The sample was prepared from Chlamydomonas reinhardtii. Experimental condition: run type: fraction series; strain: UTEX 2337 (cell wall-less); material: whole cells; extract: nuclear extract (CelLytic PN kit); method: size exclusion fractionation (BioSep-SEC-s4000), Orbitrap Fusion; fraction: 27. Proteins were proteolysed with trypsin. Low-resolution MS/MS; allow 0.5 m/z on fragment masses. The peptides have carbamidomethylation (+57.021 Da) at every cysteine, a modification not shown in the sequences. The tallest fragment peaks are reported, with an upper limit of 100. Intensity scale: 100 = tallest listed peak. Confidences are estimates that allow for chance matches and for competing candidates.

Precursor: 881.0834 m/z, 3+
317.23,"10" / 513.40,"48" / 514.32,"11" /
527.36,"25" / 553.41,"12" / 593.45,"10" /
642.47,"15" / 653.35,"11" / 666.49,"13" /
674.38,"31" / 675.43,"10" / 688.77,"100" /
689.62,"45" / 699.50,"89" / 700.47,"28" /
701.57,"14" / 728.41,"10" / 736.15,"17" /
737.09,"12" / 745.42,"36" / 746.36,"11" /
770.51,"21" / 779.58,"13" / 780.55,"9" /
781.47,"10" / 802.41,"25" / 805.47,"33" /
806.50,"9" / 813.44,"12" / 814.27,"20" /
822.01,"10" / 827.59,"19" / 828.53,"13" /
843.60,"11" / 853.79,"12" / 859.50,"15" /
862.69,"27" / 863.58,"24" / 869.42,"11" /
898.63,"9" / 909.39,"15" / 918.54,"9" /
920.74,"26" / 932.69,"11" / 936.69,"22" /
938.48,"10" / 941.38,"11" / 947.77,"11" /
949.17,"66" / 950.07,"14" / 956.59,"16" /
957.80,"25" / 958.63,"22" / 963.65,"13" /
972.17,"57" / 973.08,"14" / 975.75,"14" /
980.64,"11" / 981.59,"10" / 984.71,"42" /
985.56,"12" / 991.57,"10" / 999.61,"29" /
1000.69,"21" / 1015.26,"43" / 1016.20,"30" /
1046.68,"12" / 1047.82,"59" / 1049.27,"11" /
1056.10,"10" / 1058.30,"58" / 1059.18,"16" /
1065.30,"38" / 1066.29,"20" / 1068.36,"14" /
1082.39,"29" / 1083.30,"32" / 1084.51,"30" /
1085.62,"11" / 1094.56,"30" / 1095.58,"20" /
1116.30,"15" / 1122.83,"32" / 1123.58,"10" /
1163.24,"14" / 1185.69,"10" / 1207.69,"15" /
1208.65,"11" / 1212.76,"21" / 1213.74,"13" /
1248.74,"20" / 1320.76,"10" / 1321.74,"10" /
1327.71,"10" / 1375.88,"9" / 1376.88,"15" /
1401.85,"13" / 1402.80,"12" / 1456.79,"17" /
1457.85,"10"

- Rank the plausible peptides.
  #1 GQVLEFAGGPQGDAEGEDGGAGEPVGLK (prob. 0.99)

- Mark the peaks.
  317.23: y3, 513.40: y5, 514.32: y5 isotope, 527.36: b5, 593.45: y13^2+, 642.47: y6, 674.38: b6, 675.43: b6 isotope, 699.50: y7, 700.47: y7 isotope, 728.41: b7-NH3, 745.42: b7, 746.36: b7 isotope, 770.51: y8, 779.58: y17^2+, 802.41: b8, 822.01: b17^2+, 827.59: y9, 843.60: y18^2+, 859.50: b9, 920.74: y20^2+, 936.69: b20^2+, 938.48: b10-H2O, 949.17: y21^2+, 956.59: b10, 972.17: b21^2+, 984.71: y22^2+, 999.61: y11, 1058.30: y23^2+, 1065.30: b23^2+, 1122.83: y24^2+, 1123.58: b12-H2O, 1163.24: b25^2+, 1185.69: y13, 1327.71: b14, 1456.79: b15, 1457.85: b15 isotope

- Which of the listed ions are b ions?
  b5, b6, b7, b8, b9, b10, b14, b15, b17, b20, b21, b23 and b25.

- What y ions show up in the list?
  y3, y5, y6, y7, y8, y9, y11, y13, y17, y18, y20, y21, y22, y23 and y24.